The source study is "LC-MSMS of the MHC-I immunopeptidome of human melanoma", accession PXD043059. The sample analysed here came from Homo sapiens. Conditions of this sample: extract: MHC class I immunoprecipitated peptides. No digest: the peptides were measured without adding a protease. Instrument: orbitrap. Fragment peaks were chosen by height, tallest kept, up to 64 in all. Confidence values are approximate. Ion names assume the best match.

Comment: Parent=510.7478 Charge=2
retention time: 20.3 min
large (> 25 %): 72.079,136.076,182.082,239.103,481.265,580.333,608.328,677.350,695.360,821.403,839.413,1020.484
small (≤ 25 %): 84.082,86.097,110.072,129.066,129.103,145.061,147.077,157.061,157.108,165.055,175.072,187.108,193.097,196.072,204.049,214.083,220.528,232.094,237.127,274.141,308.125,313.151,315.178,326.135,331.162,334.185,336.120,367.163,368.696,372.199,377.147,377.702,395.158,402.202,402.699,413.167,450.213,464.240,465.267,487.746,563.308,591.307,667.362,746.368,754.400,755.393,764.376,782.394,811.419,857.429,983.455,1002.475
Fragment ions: 110.07 -> Imm-H, 136.08 -> Imm-Y, 145.06 -> int. SG, 147.08 -> int. SS-CO, 157.06 -> int. SS-H2O, 175.07 -> int. SS, 182.08 -> y1, 187.11 -> int. VS, 214.08 -> int. SSG-H2O, 232.09 -> int. SSG, 239.10 -> y2, 274.14 -> int. VSS, 308.13 -> y3-H2O, 315.18 -> b3, 326.14 -> y3, 331.16 -> int. VSSG, 372.20 -> b4, 395.16 -> y4-H2O, 413.17 -> y4, 580.33 -> a6, 591.31 -> b6-NH3, 608.33 -> b6, 667.36 -> a7, 677.35 -> b7-H2O, 695.36 -> b7, 754.40 -> a8, 764.38 -> b8-H2O, 782.39 -> b8, 811.42 -> a9, 821.40 -> b9-H2O, 839.41 -> b9, 1020.48 -> p
Proposed peptide: RGTGHVSSGY
P(correct): 99%
PTMs: none
Theoretical neutral mass: 1019.4785 Da
Cleavages seen: 6 of 9
Protein: Serine/threonine-protein phosphatase 4 regulatory subunit 3A (PPP4R3A, Q6IN85)
Location: 22-31
Precursor neutral mass: 1019.481 Da